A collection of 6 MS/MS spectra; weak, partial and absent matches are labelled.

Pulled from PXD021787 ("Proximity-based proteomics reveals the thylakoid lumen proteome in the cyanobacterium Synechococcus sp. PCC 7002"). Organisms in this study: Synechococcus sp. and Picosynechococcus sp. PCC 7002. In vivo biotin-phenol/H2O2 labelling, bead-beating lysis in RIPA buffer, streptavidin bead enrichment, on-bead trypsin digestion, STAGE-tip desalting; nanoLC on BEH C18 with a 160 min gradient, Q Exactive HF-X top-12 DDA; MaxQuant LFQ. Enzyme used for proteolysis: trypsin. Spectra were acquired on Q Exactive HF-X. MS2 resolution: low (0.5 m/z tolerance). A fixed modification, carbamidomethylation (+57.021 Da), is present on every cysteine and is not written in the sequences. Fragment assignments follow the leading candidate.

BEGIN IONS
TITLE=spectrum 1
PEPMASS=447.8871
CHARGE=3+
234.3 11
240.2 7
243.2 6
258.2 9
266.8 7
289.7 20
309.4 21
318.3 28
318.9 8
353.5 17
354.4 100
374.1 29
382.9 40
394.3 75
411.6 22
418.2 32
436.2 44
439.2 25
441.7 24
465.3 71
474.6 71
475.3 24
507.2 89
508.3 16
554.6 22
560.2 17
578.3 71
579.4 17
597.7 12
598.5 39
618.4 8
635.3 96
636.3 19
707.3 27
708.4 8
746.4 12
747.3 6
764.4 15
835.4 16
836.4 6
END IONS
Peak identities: y2 (234.3); y3 (394.3); y4 (507.2); y5 (635.3); y5^2 (318.3); y6 (764.4); y6^2 (382.9); y7^2 (439.2); b4 (465.3); b5 (578.3); b5^2 (289.7); b6 (707.3); b6^2 (354.4); b7 (835.4); b7^2 (418.2); b8^2 (474.6); b9^2 (554.6); b10^2 (598.5); b5-18 (560.2); y4 13C (508.3); b5 13C (579.4); y5 13C (636.3); b6 13C (708.4); b7 13C (836.4)
Proposed peptide: HTPEIEQICSK (99%)

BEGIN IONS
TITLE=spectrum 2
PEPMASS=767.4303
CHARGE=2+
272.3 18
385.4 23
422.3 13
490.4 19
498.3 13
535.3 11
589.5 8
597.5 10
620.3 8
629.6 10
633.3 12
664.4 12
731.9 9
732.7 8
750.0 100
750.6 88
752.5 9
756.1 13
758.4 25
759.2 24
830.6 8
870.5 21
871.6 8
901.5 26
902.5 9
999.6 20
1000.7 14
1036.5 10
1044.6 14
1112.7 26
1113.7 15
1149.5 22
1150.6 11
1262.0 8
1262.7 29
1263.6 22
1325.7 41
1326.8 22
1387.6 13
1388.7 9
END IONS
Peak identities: y4 (490.4); y5 (589.5); y7 (830.6); y8 (901.5); y11^2 (629.6); b5 (633.3); b9 (1044.6); y10-17 (1112.7); precursor-18^2 (758.4); y8 13C (902.5); y10-17 13C (1113.7)
Proposed peptide: LYQEVAQIVELTK (99%)

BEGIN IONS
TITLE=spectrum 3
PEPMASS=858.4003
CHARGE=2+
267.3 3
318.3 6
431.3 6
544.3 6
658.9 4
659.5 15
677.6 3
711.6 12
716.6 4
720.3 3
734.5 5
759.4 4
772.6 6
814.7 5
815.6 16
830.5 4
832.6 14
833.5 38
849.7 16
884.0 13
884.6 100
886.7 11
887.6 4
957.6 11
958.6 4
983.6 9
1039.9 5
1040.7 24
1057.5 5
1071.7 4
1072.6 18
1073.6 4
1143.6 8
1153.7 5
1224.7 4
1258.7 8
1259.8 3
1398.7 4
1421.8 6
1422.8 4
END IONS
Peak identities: y3 (318.3); y4 (431.3); y5 (544.3); y6 (659.5); y7 (772.6); y8 (886.7); y9 (957.6); y10 (1072.6); y11 (1143.6); y12 (1258.7); y13 (1421.8); y13^2 (711.6); b6 (759.4); b7 (830.5); b9 (1057.5); b12 (1398.7); a2 (267.3); precursor-18^2 (849.7); y8 13C (887.6); y9 13C (958.6); y10 13C (1073.6); y12 13C (1259.8); y13 13C (1422.8)
Proposed peptide: MYYDADANLDLLNGK (99%)

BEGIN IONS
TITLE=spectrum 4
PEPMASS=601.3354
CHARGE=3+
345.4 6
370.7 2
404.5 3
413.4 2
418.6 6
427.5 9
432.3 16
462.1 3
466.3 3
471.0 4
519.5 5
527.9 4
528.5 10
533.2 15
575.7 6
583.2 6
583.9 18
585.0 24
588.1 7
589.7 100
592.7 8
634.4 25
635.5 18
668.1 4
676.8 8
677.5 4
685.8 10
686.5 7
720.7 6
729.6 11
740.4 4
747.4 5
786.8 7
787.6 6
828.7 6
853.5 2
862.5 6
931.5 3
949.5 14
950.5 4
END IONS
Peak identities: y4 (432.3); y5 (533.2); y6 (634.4); y7 (747.4); y8 (862.5); y9 (949.5); b6 (740.4); b6^2 (370.7); b7 (853.5); b7^2 (427.5); b8^2 (471.0); b9^2 (528.5); b10^2 (585.0); b12^2 (685.8); b13^2 (729.6); y9-18 (931.5); y9 13C (950.5)
Proposed peptide: QKIEQLLSDLTTSPTK (99%)

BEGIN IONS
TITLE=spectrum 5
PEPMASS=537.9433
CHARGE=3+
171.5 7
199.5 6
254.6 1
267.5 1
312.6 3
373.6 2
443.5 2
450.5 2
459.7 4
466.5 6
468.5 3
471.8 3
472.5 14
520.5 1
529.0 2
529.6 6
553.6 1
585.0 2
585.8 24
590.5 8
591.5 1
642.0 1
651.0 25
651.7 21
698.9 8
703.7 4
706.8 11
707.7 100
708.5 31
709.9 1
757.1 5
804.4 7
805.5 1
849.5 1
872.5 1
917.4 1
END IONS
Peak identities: y12^2 (651.0); b9^2 (472.5); y9-18^2 (468.5); y11^2 or b12-18^2 (585.8)
Proposed peptide: IVVMTDADVDGAHIR (60%)

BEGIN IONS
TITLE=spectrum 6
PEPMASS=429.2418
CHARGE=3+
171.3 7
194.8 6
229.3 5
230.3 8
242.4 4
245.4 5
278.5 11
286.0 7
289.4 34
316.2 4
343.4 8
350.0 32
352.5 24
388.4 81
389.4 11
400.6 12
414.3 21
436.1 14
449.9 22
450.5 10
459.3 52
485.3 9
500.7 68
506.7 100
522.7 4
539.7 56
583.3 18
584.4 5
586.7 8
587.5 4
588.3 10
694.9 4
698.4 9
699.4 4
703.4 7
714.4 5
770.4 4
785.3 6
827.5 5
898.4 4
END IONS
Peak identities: y2 (289.4); y3 (388.4); y3^2 (194.8); y4 (459.3); y4^2 (230.3); y5 (588.3); y6 (703.4); y6^2 (352.5); b2 (242.4); b6 (698.4); b6^2 (350.0); b7 (827.5); b7^2 (414.3); b8^2 (449.9); y6-18^2 (343.4); y3 13C (389.4); b6 13C (699.4)
Proposed peptide: LKDLLDEAVNR (99%)